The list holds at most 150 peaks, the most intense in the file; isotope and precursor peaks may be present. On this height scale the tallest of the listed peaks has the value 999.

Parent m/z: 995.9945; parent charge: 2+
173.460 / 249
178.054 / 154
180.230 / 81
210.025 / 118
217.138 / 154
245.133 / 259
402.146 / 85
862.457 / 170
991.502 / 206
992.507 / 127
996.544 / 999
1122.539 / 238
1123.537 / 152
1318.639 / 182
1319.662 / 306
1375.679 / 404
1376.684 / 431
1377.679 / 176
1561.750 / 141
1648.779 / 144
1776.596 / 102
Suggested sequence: MLVSGQGPVMENAQGLGFR (strong)
PTMs: none | Theoretical neutral mass: 1989.9765 Da | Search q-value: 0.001 | Taxon: Homo sapiens | Observed mass: 1989.974 Da
Ions assigned:
* 217.138 = a2
* 245.133 = b2
* 862.457 = y8
* 991.502 = y9
* 992.507 = y9 isotope
* 1122.539 = y10
* 1123.537 = y10 isotope
* 1375.679 = y13
* 1376.684 = y13 isotope
* 1377.679 = y13 2nd isotope

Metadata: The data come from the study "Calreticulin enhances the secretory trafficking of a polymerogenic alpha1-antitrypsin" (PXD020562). Species of origin: Homo sapiens. Conditions of this sample: strain: Huh7.5; material: hepatoma cells; treatment: transfected with eYFP-ATZ; extract: GFP-Trap pull-down of eYFP-ATZ. Proteolytic enzyme: trypsin. Fragmentation = HCD.